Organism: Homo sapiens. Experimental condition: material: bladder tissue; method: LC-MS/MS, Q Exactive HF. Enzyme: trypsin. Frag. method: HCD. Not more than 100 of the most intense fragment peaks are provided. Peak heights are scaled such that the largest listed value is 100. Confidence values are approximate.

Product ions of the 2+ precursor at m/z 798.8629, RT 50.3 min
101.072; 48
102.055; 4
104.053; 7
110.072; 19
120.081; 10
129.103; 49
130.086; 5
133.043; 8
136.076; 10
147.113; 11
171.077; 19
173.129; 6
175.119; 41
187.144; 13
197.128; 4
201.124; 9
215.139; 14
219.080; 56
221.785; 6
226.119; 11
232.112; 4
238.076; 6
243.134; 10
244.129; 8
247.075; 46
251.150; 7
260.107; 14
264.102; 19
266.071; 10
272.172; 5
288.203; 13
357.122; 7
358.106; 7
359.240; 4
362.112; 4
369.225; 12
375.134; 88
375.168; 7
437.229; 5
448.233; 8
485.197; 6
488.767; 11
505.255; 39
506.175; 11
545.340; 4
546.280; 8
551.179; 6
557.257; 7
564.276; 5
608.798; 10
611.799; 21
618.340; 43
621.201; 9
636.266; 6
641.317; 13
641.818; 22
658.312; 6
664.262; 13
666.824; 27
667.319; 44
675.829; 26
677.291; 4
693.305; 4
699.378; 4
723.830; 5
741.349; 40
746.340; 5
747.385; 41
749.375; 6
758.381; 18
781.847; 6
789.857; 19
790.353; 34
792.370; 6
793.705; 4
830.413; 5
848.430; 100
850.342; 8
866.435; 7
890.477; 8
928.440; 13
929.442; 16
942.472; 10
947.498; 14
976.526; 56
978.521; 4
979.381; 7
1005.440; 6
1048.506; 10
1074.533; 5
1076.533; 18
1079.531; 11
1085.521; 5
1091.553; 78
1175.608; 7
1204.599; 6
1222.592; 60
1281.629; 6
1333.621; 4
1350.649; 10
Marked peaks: {"175.119": "y1", "288.203": "y2", "448.233": "y3", "505.255": "y4", "618.340": "y5", "747.385": "y6", "848.430": "y7", "976.526": "y8", "488.767": "y8++", "1091.553": "y9", "546.280": "y9++", "1222.592": "y10", "611.799": "y10++", "1350.649": "y11", "675.829": "y11++", "741.349": "y12++", "247.075": "b2", "375.134": "b3", "506.175": "b4", "621.201": "b5", "850.342": "b7", "979.381": "b8", "830.413": "y7-H2O", "1074.533": "y9-NH3", "1333.621": "y11-NH3", "666.824": "y11-H2O++", "667.319": "y11-NH3++", "357.122": "b3-H2O", "358.106": "b3-NH3", "219.080": "a2", "789.857": "parent-H2O++", "790.353": "parent-NH3++", "215.139": "internal EL-CO", "232.112": "internal MQ-CO", "243.134": "internal EL", "244.129": "internal DK", "260.107": "internal MQ", "375.168": "internal MDK", "101.072": "Imm-Q", "102.055": "Imm-E", "104.053": "Imm-M", "133.043": "Imm-C(cam)"}
Interpretation: DMQMDKTELGC[Carbamidomethyl]LR
Reliability: secure
Competing matches: none
Modifications: carbamidomethylation on C11
Theoretical neutral mass: 1595.7106 Da
Error: +0.4 ppm
Bonds covered: 12 of 12
From protein: Retinoic acid receptor RXR-alpha (RXRA, P19793)
Position in protein: 359-371
Residues whose order the peaks leave open: none